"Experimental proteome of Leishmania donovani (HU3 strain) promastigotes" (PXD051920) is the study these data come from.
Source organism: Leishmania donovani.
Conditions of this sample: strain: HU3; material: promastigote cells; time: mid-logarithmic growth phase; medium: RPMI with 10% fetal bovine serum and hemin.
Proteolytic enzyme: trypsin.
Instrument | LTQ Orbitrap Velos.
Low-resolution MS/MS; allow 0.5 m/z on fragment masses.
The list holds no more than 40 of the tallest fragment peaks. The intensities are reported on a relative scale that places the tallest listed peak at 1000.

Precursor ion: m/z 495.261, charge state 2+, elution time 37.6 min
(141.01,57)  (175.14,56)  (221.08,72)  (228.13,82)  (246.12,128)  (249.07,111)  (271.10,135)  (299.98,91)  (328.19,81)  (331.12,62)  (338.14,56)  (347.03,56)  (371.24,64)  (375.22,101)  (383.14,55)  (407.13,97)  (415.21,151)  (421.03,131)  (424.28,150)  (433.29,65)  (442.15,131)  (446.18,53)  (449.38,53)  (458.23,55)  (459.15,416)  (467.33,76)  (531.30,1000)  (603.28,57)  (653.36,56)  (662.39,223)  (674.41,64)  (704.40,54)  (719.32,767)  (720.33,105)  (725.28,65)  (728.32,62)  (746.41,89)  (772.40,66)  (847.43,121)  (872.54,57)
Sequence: AAQGMPTSVK
Estimated confidence: 99%
Mods: none | Calculated mass: 988.5012 Da | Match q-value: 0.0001 | From protein: T-complex protein 1 subunit alpha (CGC20_35015, A0A3Q8IJL9) | Position in protein: 225-234 | Taxon: Leishmania donovani | Stretches of unproven order: P6-S8, V9-K10
Matched peaks: y(2)-H2O = 228.13, y(2) = 246.12, b(3) = 271.10, b(4) = 328.19, y(8)-H2O^2 = 415.21, y(8)^2 = 424.28, b(5)-NH3 = 442.15, b(5) = 459.15, y(5) = 531.30, y(6) = 662.39, y(7) = 719.32, y(7)+i = 720.33, y(8) = 847.43